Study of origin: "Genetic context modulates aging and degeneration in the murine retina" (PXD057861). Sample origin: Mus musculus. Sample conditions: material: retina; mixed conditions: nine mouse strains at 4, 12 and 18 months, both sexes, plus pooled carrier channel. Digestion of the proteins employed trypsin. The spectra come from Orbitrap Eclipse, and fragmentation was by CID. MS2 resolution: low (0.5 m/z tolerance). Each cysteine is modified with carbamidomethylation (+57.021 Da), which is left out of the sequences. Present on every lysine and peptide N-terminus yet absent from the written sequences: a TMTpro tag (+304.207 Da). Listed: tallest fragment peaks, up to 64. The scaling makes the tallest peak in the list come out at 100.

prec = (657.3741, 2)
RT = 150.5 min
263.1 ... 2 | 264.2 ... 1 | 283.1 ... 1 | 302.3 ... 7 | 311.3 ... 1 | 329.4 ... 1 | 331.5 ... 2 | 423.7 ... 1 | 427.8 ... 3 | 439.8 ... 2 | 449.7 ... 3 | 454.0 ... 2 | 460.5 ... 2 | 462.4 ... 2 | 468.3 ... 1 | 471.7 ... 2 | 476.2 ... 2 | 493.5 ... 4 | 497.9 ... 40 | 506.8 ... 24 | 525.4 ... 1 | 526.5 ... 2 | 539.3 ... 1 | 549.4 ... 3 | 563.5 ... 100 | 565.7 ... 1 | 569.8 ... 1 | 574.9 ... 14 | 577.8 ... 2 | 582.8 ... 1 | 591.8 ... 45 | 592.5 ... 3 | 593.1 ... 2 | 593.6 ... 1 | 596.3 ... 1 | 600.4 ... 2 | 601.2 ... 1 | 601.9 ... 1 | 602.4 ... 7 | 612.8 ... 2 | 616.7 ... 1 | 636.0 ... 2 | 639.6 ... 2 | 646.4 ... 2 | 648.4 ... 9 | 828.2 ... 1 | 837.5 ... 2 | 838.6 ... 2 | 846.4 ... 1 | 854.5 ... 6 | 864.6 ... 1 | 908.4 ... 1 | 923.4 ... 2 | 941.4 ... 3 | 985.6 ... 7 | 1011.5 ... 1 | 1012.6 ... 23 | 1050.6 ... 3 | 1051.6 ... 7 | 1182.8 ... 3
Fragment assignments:
1012.6	b6
648.4	precursor-H2O++
302.3	y3
854.5	b4
1182.8	b8
941.4	b5
Putative peptide: YSLWSAIGL, 0.90
Chemical formula: C57[13C]7H97N11[15N]2O16 | Calculated mass: 1312.7352 Da | Error: -1.2 ppm | Matched intensity: 14% | Backbone bonds with an ion: 4 of 8 | Protein match: Glucose-6-phosphate isomerase (Gpi, P06745) | Taxon: Mus musculus | Precursor neutral mass: 1312.734 Da | Stretches of unproven order: Y1-W4, I7-G8